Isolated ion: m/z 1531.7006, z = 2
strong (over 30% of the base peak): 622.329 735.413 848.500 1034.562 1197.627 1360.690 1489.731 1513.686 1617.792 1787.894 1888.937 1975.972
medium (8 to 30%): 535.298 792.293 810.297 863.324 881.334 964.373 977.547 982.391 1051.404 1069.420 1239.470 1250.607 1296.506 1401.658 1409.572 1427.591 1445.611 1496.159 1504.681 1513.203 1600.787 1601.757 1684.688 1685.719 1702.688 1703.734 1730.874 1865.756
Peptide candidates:
1. Q[Deamidated]MSTN[Deamidated]YTATSSTGLQEYYGEILSNVFR - 98%
Molecular formula: C133H200N32O49S | Error: +0.1 ppm | Matched intensity: 76% | Bond coverage: 15 of 26 | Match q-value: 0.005 | Observed mass: 3061.387 Da | Residues the ladder does not order: Q1-M2, S3-S10, N24-R27
What each peak is: 535.30 (y4), 622.33 (y5), 735.41 (y6), 810.30 (b7-H2O), 848.50 (y7), 881.33 (b8-H2O), 977.55 (y8), 1034.56 (y9), 1069.42 (b10-H2O), 1197.63 (y10), 1360.69 (y11), 1401.66 (y25²⁺), 1427.59 (b14-H2O), 1445.61 (b14), 1489.73 (y12), 1617.79 (y13), 1684.69 (b16-H2O), 1730.87 (y14), 1787.89 (y15), 1865.76 (b17), 1888.94 (y16), 1975.97 (y17)

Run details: Chemoautotrophic acid mine drainage biofilms grown in laboratory bioreactors with (15NH4)2SO4 as nitrogen source; whole-cell protein extract digested and analysed by LC-MS/MS on an LTQ Orbitrap Velos with Orbitrap MS2. Sample conditions: organism: acid mine drainage microbial community; material: biofilm; time: time point 0; setting: laboratory bioreactor, 40 °C, aerobic. The digesting enzyme was trypsin. Instrument: LTQ Orbitrap Velos (fragmentation by CID).